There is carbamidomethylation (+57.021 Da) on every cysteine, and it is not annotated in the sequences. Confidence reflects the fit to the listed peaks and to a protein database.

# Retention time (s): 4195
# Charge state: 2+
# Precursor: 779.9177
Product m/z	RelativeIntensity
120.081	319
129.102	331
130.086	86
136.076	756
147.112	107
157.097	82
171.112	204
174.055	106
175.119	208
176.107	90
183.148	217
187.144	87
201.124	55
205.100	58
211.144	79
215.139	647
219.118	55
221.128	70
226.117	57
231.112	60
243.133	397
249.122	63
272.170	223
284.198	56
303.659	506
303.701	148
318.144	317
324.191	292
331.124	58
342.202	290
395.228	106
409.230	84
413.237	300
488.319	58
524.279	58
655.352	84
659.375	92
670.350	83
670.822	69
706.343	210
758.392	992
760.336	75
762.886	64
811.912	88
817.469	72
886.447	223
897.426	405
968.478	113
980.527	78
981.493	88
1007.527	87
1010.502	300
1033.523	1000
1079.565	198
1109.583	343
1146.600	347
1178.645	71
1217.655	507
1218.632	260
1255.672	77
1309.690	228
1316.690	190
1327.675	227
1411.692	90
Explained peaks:
- immonium F, 120.08
- internal VA, 171.11
- y1, 175.12
- a2, 215.14
- internal TF-CO, 221.13
- internal QP, 226.12
- internal TF-H2O, 231.11
- b2, 243.13
- internal TF, 249.12
- internal IVA, 284.20
- b3-H2O, 324.19
- b3, 342.20
- b4-H2O, 395.23
- b4, 413.24
- y4, 524.28
- y6, 758.39
- y7, 886.45
- y8, 1033.52
- y9, 1146.60
Match: EIVAIFQPHTFTR - highly likely, 90%
Molecular formula: C73H111N19O19; Calculated mass: 1557.8304 Da; Precursor error: -6.1 ppm; Share of listed intensity explained: 43%; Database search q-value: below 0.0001; From protein: UDP-N-acetylmuramate--L-alanine ligase (murC, Q8DSP4); Residues: 346-358

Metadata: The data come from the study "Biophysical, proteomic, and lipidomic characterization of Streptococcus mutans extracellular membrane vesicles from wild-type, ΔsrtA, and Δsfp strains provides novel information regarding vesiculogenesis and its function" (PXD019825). Biological source: Streptococcus mutans serotype C. Sample details: material: cytoplasmic membrane; medium: Terleckyj defined medium; genotype: wild type. Protease: trypsin. The mass spectrometer was Q Exactive HF.